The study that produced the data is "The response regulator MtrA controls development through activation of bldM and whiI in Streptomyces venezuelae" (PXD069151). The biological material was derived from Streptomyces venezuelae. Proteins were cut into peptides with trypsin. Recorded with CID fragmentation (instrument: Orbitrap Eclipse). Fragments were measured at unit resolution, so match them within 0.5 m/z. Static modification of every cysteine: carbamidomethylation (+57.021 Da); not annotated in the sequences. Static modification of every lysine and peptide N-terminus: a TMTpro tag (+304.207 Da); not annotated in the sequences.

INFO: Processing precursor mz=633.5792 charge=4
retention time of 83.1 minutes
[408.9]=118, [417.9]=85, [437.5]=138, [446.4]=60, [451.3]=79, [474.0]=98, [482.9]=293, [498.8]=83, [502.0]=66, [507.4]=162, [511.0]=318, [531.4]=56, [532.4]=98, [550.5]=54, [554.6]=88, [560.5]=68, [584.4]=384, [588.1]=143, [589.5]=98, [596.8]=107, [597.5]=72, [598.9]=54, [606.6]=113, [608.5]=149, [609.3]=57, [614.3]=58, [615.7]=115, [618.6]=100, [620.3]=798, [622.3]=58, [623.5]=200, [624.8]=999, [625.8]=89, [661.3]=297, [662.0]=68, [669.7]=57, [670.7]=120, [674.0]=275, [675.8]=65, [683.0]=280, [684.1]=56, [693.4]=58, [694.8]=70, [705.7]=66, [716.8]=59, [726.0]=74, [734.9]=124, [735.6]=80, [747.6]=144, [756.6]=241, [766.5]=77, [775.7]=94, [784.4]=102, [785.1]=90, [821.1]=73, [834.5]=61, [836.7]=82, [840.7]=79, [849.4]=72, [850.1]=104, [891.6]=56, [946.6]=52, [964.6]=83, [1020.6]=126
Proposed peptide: LLDSTGEFTAEVPTSATGQFR
Chance of being right: 99%
Mods: only the fixed ones
Chemical formula: C105[13C]7H176N26[15N]2O38
Theoretical neutral mass: 2530.2876 Da
Mass error: +0.0 ppm
Explained intensity: 39%
Bond coverage: 11 of 20
Neutral mass: 2530.288 Da
Annotation: 584.4 -> b8 2+ | 511.0 -> b7 2+ | 661.3 -> y6-H2O or b10-H2O 2+ | 482.9 -> y9 2+ | 683.0 -> y13 2+ | 756.6 -> y14 2+ | 507.4 -> y4 | 608.5 -> y5 | 1020.6 -> b7 | 734.9 -> b11 2+ | 670.7 -> b10 2+ | 596.8 -> y11 2+ | 784.4 -> b12 2+ | 532.4 -> y10 2+ | 775.7 -> b12-H2O 2+ | 964.6 -> y9 | 766.5 -> y7 | 821.1 -> y15 2+ | 834.5 -> b5 | 609.3 -> y5 isotope | 531.4 -> b2 | 891.6 -> b6 | 946.6 -> y9-H2O